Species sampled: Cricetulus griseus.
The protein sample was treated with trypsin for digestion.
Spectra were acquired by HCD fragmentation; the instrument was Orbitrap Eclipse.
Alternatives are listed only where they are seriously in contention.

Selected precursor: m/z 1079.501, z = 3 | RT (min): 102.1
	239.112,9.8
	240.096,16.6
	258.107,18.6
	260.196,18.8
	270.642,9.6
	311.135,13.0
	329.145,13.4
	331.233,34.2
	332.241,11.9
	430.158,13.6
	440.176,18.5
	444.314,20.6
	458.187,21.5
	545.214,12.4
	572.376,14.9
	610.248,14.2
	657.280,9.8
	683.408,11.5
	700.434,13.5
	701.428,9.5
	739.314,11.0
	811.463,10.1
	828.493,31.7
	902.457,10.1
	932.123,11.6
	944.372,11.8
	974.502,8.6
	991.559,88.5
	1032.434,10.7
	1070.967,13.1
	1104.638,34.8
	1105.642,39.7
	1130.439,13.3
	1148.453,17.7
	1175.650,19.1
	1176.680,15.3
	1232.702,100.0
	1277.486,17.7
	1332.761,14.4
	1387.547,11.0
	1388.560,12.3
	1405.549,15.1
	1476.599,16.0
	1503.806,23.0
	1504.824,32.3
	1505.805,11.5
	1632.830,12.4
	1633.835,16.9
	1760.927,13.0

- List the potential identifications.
  EAEQSTGDGSWEQAQEGDVGALYQQQLALK
Match confidence: good

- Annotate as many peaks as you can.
  y11 at 1232.702; y8 at 991.559; y9 isotope at 1105.642; y9 at 1104.638; y3 at 331.233; y7 at 828.493; y14 at 1503.806; b4 at 458.187; y4 at 444.314; y2 at 260.196; int EQ at 258.107; b4-18 at 440.176; b11 at 1148.453; b12 at 1277.486; y15 isotope at 1633.835; int EQ-18 at 240.096; b14 at 1476.599; b13 at 1405.549; y5 at 572.376; int QEGD at 430.158; y6 at 700.434; int AEQ at 329.145; b11-18 at 1130.439; int AEQ-18 at 311.135; y16 at 1760.927; b5 at 545.214; y15 at 1632.830; b13-18 isotope at 1388.560; b10-18 at 944.372; y6-17 at 683.408; b13-18 at 1387.547; y7-17 at 811.463

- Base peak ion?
  It is y11 at m/z 1232.702: the last 11 residues (GALYQQQLALK), charge 1+.

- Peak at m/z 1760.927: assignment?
  The ion at m/z 1760.927 is y16, corresponding to the last 16 residues (QEGDVGALYQQQLALK), charge 1+.

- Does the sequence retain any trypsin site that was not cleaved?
  Missed sites: 0.